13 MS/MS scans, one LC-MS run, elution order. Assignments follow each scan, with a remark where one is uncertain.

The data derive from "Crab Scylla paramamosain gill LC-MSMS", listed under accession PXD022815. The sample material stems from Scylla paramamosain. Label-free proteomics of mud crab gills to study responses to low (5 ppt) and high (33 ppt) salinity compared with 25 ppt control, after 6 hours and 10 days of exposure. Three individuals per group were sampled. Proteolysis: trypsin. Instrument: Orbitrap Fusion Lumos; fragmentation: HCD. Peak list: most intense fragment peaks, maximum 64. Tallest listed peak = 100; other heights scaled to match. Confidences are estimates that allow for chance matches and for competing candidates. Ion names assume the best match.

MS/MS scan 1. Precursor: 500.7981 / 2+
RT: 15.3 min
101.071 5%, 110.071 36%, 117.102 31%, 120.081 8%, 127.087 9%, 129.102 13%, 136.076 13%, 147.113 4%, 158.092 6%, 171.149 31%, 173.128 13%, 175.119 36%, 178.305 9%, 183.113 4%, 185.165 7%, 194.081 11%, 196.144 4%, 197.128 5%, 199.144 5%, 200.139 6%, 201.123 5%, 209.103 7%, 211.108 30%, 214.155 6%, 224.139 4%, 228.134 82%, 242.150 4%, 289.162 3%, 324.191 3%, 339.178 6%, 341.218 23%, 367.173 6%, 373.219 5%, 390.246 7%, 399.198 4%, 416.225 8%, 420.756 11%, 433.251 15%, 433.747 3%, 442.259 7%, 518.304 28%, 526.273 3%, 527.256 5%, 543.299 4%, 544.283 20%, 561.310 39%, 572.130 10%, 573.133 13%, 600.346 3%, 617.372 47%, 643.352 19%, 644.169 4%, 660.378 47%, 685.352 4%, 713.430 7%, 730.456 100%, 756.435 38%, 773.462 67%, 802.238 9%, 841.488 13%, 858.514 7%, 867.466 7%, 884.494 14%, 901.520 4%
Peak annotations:
175.119  y1 +R
433.251  y3 +SK(+43.01)
561.310  y4 +Q
660.378  y5 +V
773.462  y6 +L
901.520  y7 +Q
228.134  b2 +VQ
341.218  b3 +L
158.092  y1-NH3
416.225  y3-NH3
543.299  y4-H2O
544.283  y4-NH3
643.352  y5-NH3
756.435  y6-NH3
884.494  y7-NH3
442.259  y7-H2O++
211.108  b2-NH3
324.191  b3-NH3
200.139  a2
214.155  int(QL-CO)
242.150  int(QL)
101.071  Q immonium
Match: VQLVQSK(+43.01)R (90%)
Formula: C42H77N15O13
Precursor error: -0.9 ppm
Bonds covered: 6 of 7
Protein's organism: Scylla paramamosain

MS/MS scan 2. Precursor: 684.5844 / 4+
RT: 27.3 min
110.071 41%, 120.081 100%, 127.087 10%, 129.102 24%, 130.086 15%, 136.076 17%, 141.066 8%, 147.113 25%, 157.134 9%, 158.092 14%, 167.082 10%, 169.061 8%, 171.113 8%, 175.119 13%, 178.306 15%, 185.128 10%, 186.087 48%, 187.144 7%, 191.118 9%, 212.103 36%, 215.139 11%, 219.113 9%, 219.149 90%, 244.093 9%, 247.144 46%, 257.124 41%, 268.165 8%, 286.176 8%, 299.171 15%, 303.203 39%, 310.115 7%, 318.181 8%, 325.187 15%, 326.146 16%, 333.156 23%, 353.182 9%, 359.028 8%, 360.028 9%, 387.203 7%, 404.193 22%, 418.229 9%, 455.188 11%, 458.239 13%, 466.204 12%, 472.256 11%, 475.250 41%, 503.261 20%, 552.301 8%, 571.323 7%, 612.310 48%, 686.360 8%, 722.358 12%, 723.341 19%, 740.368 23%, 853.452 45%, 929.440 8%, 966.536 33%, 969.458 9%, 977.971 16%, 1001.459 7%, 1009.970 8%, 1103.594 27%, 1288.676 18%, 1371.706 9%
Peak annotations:
147.113  y1 +K
303.203  y3 +GV
418.229  y4 +D
475.250  y5 +G
612.310  y6 +H
740.368  y7 +Q
853.452  y8 +I
966.536  y9 +L
1103.594  y10 +H
552.301  y10++
1288.676  y12 +GQ
1009.970  y18++
247.144  b2 +VF
318.181  b3 +A
503.261  b5 +NA
129.102  y1-H2O
130.086  y1-NH3
286.176  y3-NH3
722.358  y7-H2O
723.341  y7-NH3
1371.706  y13-CH4SO
977.971  y18-CH4SO++
1001.459  y18-NH3++
219.149  a2
157.134  int(AL-CO)
158.092  int(AN-CO)
185.128  int(AL)
186.087  int(AN)
187.144  int(LT-CO)
191.118  int(FA-CO)
212.103  int(PN)
215.139  int(LT)
219.113  int(FA)
244.093  int(NE)
257.124  int(ANA)
299.171  int(NAL)
310.115  int(HGD)
326.146  int(PNN)
333.156  int(FAN)
404.193  int(FANA)
455.188  int(PNNE)
110.071  H immonium
120.081  F immonium
Match: VFANALTPNNEEM(+15.99)GQHLIQHGDGVK (99%)
Formula: C117H183N35O39S
Precursor error: -1.8 ppm
Bonds covered: 14 of 24
Protein's organism: Scylla paramamosain

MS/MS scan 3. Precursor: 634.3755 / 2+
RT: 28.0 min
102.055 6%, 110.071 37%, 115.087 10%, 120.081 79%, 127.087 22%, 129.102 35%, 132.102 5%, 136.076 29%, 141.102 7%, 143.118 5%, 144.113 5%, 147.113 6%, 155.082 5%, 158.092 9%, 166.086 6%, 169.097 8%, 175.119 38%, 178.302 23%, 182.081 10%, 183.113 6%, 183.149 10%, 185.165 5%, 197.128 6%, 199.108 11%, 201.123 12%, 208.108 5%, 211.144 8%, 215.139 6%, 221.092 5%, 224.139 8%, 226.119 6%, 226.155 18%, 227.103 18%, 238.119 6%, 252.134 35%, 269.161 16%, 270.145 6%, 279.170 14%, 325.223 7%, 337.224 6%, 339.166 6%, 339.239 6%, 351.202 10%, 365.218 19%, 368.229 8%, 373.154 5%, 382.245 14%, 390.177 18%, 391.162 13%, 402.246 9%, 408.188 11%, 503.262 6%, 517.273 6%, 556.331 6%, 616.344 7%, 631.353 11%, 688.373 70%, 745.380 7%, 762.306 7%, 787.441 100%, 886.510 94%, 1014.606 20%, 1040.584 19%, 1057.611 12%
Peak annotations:
175.119  y1 +R
631.353  y6
688.373  y7 +G
787.441  y8 +V
886.510  y9 +V
1057.611  y10 +K(+43.01)
211.144  b2 +LP
382.245  b3 +K(+43.01)
158.092  y1-NH3
1040.584  y10-NH3
365.218  b3-NH3
183.149  a2
368.229  int(PK(+43.01)V)
Match: LPK(+43.01)VVGGQSLAR (80%); alternatively (+43.01)-LPKVVGGQSLAR (10%)
The site of the modification is ambiguous.
Protein's organism: Scylla paramamosain

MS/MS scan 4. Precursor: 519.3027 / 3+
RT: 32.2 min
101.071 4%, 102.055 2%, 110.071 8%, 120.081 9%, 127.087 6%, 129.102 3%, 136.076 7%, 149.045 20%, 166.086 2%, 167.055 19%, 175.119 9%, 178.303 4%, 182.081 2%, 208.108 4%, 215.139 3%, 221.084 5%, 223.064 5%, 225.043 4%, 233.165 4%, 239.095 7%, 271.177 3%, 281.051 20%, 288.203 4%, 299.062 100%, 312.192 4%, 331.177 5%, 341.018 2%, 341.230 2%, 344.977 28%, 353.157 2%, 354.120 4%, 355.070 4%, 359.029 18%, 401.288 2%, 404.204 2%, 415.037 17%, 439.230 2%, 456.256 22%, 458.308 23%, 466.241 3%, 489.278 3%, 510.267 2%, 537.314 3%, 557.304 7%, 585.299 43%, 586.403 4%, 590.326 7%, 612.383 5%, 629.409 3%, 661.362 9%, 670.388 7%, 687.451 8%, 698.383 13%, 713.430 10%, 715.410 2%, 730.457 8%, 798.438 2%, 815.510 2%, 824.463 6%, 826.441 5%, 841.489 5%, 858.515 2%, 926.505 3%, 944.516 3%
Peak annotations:
175.119  y1 +R
288.203  y2 +I
401.288  y3 +L
458.308  y4 +G
629.409  y5 +K(+43.01)
730.457  y6 +T
858.515  y7 +Q
341.230  b3 +RAL
456.256  b4 +D
585.299  b5 +E
698.383  b6 +L
826.441  b7 +Q
271.177  y2-NH3
612.383  y5-NH3
713.430  y6-NH3
841.489  y7-NH3
439.230  b4-NH3
557.304  a5
670.388  a6
101.071  Q immonium
102.055  E immonium
Match: RALDELQTK(+43.01)GLIR (90%)
Formula: C66H118N22O21
Precursor error: +1.3 ppm
Bonds covered: 10 of 12
Protein's organism: Scylla paramamosain

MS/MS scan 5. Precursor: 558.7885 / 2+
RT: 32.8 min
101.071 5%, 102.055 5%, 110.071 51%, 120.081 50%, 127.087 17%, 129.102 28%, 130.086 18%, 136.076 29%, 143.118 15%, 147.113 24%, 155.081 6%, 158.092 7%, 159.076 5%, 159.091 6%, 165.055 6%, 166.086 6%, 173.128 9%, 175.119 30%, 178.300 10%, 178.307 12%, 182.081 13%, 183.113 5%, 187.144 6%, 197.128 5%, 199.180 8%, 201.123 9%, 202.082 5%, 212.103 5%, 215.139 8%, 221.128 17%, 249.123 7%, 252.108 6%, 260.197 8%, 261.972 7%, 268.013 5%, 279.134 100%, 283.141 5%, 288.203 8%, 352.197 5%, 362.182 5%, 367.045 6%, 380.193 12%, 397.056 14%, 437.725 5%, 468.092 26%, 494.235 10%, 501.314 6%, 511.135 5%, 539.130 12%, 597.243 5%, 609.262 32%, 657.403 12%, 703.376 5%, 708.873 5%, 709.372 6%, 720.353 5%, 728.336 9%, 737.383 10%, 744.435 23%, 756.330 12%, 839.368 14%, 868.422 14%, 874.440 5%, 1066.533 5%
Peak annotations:
147.113  y1 +K
260.197  y2 +L
737.383  y6
874.440  y7 +H
437.725  y7++
380.193  b3 +(+27.99)-LTH
494.235  b4 +N
609.262  b5 +D
756.330  b6 +F
129.102  y1-H2O
130.086  y1-NH3
720.353  y6-NH3
362.182  b3-H2O
839.368  b7-H2O
215.139  a2
352.197  a3
728.336  a6
110.071  H immonium
120.081  F immonium
Match: (+27.99)-LTHNDFTLK (85%); alternatively another sequence or form (15%)
Formula: C50H77N13O16
Precursor error: +1.2 ppm
Bonds covered: 7 of 8
Protein's organism: Scylla paramamosain

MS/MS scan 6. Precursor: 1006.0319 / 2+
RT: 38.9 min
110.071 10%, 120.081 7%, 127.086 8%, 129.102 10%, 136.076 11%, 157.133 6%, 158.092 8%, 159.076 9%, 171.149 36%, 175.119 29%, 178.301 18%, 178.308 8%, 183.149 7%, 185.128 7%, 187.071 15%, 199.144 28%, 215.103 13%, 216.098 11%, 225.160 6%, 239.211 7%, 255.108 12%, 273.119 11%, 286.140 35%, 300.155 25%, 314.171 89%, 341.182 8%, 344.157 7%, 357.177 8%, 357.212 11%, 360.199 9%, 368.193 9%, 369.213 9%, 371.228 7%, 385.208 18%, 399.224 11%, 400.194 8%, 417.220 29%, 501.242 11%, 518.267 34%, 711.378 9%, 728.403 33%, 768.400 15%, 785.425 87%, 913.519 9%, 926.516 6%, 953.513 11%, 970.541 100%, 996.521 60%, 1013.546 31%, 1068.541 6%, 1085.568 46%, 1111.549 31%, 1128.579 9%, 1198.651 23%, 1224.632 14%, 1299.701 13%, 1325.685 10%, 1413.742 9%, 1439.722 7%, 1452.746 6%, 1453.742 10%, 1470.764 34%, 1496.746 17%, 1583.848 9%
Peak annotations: none made
Match: no reliable match

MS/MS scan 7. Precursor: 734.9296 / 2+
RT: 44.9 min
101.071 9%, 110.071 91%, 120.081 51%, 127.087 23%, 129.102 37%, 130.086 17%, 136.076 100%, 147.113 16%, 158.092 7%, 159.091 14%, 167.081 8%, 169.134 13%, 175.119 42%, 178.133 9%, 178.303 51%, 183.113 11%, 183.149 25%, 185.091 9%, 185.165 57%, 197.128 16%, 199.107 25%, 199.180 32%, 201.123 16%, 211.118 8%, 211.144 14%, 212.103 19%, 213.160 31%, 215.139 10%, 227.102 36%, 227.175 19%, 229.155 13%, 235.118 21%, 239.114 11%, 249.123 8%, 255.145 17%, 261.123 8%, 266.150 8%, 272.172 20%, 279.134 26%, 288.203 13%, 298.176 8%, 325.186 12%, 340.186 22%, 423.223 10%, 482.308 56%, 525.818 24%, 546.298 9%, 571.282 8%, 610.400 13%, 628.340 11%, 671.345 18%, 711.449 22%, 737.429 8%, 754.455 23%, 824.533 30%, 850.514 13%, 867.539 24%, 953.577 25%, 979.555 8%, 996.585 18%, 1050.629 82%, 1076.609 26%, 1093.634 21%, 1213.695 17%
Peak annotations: none made
Match: unidentified

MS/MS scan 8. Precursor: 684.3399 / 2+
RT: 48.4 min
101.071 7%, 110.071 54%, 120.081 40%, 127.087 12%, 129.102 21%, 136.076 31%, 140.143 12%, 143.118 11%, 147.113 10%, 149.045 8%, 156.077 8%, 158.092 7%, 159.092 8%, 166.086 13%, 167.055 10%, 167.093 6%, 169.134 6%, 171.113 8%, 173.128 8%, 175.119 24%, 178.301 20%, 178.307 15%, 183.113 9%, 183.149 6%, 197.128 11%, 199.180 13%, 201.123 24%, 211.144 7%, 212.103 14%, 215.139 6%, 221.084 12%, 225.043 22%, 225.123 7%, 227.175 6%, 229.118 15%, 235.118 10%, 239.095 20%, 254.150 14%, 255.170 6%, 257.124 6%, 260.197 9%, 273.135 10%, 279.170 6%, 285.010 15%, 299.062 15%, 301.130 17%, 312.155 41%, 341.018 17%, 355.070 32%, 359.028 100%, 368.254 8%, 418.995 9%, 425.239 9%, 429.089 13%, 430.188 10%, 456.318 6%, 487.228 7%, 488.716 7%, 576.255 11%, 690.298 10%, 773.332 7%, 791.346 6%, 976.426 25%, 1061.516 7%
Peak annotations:
166.086  y1 +F
279.170  y2 +I
301.130  b2 +HY
576.255  b4 +FQ
690.298  b5 +N
791.346  b6 +T
976.426  b8 +QG
488.716  b8++
430.188  b3-H2O
773.332  b6-H2O
273.135  a2
101.071  Q immonium
110.071  H immonium
120.081  F immonium
136.076  Y immonium
Match: HYFQNTQGLIF (95%)
Formula: C65H90N16O17
Precursor error: -1.3 ppm
Bonds covered: 7 of 10

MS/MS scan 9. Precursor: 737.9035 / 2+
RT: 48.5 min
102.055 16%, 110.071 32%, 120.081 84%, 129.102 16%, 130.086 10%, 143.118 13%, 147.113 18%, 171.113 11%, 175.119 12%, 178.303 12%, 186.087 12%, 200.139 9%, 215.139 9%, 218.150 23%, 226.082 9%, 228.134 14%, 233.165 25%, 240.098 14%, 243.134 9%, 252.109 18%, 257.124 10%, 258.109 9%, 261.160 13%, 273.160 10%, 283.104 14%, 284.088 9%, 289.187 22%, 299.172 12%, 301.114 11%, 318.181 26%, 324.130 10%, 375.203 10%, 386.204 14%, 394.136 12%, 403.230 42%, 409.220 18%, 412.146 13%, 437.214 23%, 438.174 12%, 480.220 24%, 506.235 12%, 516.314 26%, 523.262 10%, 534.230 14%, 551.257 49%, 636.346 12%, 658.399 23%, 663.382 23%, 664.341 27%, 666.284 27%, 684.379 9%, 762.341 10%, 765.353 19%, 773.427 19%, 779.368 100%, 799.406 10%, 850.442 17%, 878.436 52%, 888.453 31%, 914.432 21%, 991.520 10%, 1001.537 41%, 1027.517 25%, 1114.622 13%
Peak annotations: none made
Match: unknown

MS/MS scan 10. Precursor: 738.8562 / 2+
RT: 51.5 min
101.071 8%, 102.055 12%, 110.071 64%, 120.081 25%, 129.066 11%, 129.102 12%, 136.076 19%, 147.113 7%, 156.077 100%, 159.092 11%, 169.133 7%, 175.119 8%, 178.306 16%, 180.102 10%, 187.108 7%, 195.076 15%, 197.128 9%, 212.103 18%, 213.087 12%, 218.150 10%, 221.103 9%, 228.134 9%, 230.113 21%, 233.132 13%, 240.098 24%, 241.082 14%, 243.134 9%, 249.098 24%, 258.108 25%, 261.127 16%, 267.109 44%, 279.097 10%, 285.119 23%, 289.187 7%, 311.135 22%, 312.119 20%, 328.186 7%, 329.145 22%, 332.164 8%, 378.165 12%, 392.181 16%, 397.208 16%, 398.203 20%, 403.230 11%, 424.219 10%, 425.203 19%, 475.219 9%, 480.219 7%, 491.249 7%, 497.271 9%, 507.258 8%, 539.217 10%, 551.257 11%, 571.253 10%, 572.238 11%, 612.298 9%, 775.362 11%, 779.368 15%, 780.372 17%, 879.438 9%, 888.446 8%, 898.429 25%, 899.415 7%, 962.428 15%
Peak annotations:
156.077  y1 +H
285.119  y2 +E
398.203  y3 +L
497.271  y4 +V
612.298  y5 +D
775.362  y6 +Y
888.446  y7 +L
258.108  b2 +QE
329.145  b3 +A
267.109  y2-H2O
240.098  b2-H2O
241.082  b2-NH3
311.135  b3-H2O
312.119  b3-NH3
424.219  b4-H2O
425.203  b4-NH3
571.253  b5-H2O
572.238  b5-NH3
962.428  b8-H2O
101.071  a1
230.113  a2
233.132  int(LM(+15.99)-CO)
243.134  int(LE)
261.127  int(LM(+15.99))
279.097  int(YD)
328.186  int(DVL)
332.164  int(ALM(+15.99))
378.165  int(YDV)
392.181  int(LYD)
491.249  int(LYDV)
539.217  int(M(+15.99)LYD)
102.055  E immonium
110.071  H immonium
136.076  Y immonium
Match: QEALM(+15.99)LYDVLEH (99%)
Formula: C65H101N15O22S
Precursor error: +0.8 ppm
Bonds covered: 9 of 11

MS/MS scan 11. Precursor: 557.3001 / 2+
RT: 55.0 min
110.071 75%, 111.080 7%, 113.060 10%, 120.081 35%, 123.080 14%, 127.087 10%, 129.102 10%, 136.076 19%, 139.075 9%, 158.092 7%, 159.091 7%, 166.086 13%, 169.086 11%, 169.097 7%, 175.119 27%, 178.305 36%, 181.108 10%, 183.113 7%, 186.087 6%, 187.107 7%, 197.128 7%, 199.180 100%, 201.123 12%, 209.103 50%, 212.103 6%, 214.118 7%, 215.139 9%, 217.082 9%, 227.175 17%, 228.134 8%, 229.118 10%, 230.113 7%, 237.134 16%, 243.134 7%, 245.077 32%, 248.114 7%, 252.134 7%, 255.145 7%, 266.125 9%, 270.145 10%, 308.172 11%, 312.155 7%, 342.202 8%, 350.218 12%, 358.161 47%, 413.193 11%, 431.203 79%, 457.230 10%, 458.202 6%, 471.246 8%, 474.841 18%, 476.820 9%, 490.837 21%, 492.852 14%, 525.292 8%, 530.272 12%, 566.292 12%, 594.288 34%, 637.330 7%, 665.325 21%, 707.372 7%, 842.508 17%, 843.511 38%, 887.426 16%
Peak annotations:
166.086  y1 +F
431.203  y4 +HAG
530.272  y5 +V
887.426  y8 +DEL
227.175  b2 +LL
342.202  b3 +D
471.246  b4 +E
413.193  y4-H2O
199.180  a2
266.125  int(HAG)
308.172  int(VHA)
350.218  int(LVH)
358.161  int(LDE)
457.230  int(DELV)
110.071  H immonium
120.081  F immonium
Match: LLDELVHAGF (99%)
Formula: C52H80N12O15
Precursor error: -0.9 ppm
Bonds covered: 6 of 9
Protein's organism: Scylla paramamosain

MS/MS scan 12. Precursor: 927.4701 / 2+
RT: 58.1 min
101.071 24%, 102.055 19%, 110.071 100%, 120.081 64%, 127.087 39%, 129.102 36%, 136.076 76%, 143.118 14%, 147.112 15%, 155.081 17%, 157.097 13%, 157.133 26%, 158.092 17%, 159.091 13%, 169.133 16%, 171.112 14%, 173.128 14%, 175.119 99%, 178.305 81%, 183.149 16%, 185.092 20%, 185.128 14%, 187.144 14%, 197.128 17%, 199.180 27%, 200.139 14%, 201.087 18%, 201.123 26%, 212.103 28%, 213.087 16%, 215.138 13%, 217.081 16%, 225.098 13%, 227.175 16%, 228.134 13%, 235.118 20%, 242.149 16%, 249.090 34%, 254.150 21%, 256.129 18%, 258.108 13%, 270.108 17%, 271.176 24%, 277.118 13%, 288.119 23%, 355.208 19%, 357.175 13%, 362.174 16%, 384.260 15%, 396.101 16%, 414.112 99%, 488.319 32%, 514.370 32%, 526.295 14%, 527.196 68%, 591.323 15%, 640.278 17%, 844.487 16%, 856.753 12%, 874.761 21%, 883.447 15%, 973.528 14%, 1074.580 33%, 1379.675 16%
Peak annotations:
175.119  y1 +R
488.319  y4 +IIS
844.487  y7 +IQD
973.528  y8 +E
1074.580  y9 +T
1379.675  y11 +SW(+31.99)
249.090  b2 +M(+15.99)T
362.174  b3 +I
158.092  y1-NH3
185.092  b2-CH4SO
101.071  Q immonium
102.055  E immonium
159.091  W immonium
Match: M(+15.99)TILSW(+31.99)TEIQDIISR (85%); alternatively another sequence or form (15%)
Formula: C80H132N20O28S
Precursor error: +0.9 ppm
Bonds covered: 8 of 14

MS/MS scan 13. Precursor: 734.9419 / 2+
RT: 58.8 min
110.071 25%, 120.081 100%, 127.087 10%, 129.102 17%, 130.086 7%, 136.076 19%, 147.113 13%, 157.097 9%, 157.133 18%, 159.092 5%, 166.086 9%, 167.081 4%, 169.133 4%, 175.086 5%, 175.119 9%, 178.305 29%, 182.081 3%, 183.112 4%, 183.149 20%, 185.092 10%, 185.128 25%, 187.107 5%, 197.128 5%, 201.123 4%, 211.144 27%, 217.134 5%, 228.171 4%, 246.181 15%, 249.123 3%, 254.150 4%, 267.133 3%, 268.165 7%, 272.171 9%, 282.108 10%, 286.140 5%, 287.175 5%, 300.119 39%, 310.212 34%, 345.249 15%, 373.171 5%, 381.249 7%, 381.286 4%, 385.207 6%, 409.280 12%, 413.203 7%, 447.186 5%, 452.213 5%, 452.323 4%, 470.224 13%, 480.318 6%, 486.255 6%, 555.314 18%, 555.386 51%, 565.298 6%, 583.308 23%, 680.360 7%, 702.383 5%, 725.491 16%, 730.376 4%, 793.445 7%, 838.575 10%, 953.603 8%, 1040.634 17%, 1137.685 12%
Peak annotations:
147.113  y1 +K
246.181  y2 +V
345.249  y3 +V
555.386  y5 +PI
725.491  y7 +GL
838.575  y8 +L
953.603  y9 +D
1040.634  y10 +S
1137.685  y11 +P
185.128  b2 +LA
129.102  y1-H2O
130.086  y1-NH3
228.171  y2-H2O
157.133  a2
268.165  int(GLP)
282.108  int(PSD-H2O)
286.140  int(DLG)
300.119  int(PSD)
310.212  int(PIV)
373.171  int(SDLG)
381.249  int(LGLP)
409.280  int(PIVV)
413.203  int(PSDL)
447.186  int(FPSD)
470.224  int(PSDLG)
583.308  int(PSDLGL)
120.081  F immonium
Match: LAFPSDLGLPIVVK (99%)
Formula: C71H117N15O18
Precursor error: -0.6 ppm
Bonds covered: 10 of 13